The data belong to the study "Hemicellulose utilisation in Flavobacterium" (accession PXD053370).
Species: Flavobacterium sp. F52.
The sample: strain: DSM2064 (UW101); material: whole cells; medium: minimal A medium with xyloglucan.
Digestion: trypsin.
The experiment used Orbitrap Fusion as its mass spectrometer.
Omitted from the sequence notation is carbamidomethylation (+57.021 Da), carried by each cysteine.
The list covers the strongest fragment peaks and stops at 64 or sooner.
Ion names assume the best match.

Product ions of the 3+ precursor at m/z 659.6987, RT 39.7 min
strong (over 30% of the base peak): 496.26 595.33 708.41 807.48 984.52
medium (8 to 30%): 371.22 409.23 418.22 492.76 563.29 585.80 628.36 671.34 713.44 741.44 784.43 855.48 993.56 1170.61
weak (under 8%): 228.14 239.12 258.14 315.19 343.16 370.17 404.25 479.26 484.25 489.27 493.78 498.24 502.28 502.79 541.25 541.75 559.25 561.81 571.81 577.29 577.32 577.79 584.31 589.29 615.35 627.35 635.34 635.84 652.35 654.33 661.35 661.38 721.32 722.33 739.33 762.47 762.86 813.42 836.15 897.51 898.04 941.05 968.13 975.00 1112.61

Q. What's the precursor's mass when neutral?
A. The expression (m/z − 1.00728) × 3 evaluates to 1976.074 Da.

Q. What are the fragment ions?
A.
* 409.23 = y3
* 496.26 = y4
* 595.33 = y5
* 708.41 = y6
* 807.48 = y7
* 993.56 = y8
* 561.81 = y9++
* 418.22 = b3
* 258.14 = b4++
* 628.36 = b5
* 741.44 = b6
* 371.22 = b6++
* 855.48 = b7
* 984.52 = b8
* 492.76 = b8++
* 1170.61 = b9
* 585.80 = b9++
* 635.34 = b10++
* 577.32 = y5-H2O
* 484.25 = b8-NH3++
* 577.29 = b9-NH3++
* 713.44 = a6
* 577.79 = b9-NH3++ M+1

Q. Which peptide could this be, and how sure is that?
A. RFNPLINEWVLVSPHR
Probability correct: 99%
Other contenders: none close

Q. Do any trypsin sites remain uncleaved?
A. Missed cleavage count: 1; located after R1.

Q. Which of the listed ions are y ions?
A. y3, y4, y5, y6, y7, y8 and y9.

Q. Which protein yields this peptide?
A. Galactose-1-phosphate uridylyltransferase (galT, A0AAC9D1A0, Flavobacterium anhuiense), residues 13 to 28; the same sequence is also encoded elsewhere (other genes: 2).